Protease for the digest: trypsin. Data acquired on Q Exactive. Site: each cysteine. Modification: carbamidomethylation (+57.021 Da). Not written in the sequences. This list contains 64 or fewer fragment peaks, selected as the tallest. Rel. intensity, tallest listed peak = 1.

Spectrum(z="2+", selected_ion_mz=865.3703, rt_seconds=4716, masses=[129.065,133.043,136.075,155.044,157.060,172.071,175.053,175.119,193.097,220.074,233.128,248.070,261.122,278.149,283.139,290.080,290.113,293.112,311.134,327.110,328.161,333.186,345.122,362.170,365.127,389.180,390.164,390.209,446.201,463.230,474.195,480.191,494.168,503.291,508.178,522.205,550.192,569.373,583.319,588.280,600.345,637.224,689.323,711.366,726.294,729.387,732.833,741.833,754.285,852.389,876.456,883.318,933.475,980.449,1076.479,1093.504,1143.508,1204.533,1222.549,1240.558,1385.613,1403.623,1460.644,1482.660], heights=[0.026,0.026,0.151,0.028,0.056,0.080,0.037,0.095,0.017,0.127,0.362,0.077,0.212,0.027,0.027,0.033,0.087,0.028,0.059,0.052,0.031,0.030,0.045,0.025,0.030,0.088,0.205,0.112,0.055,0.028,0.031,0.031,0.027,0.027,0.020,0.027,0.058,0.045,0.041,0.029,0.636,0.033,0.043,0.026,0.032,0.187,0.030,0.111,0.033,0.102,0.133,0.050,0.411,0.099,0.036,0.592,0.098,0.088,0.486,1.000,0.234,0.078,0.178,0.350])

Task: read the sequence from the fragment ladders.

A precursor at m/z 865.3703 with charge 2+ means a neutral mass of 1728.726 Da.

y-ion ladder, read starting at the C-terminus, from H2O plus a proton (19.018):
y1 175.119: +156.101 = R
y3 333.186: +158.067 = a gap that could be A + S, or G + T
y4 390.209: +57.023 = G
y5 503.291: +113.082 = L/I
y6 600.345: +97.054 = P
y7 729.387: +129.042 = E
y8 876.456: +147.069 = F
y9 933.475: +57.019 = G
y10 1093.504: +160.029 = C(+57.02)
y11 1222.549: +129.045 = E
y12 1385.613: +163.064 = Y
y13 1482.660: +97.047 = P
End of the y ladder to MH+: 247.07 = a gap that could be C(+57.02) + S

For the b series, read from the N-terminus and start from a proton (1.007):
b2 248.070: +247.063 = a gap that could be C(+57.02) + S
b3 345.122: +97.052 = P
b5 637.224: +292.102 = a gap that could be E + Y

That gives <247.063>PYECGFEPLG<158.067>R; these steps do not settle the rest. L is written for L/I.

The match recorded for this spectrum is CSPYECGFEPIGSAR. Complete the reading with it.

247.063 = C[+57.0215]S (calculated 247.063)
158.067 = SA (calculated 158.069)
Its calculated mass is 1728.724 Da, and the precursor gives 1728.726.

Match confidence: 0.99
Identified fragments:
600.345  y6
1093.504  y10
1222.549  y11
933.475  y9
233.128  int PY-CO
1482.660  y13
1385.613  y12
261.122  int PY
390.164  int PYE
729.387  y7
136.075  imm. Y
876.456  y8
220.074  a2
390.209  y4
741.833  y13++
175.119  y1
1204.533  y11-H2O
248.070  b2
550.192  int PYEC
327.110  b3-H2O
345.122  b3
583.319  y6-NH3
1076.479  y10-NH3
637.224  b5
290.080  int EC
754.285  int PYECGF
365.127  int CGF
333.186  y3
732.833  y13-H2O++
293.112  int YE
503.291  y5
494.168  int ECGF
133.043  a1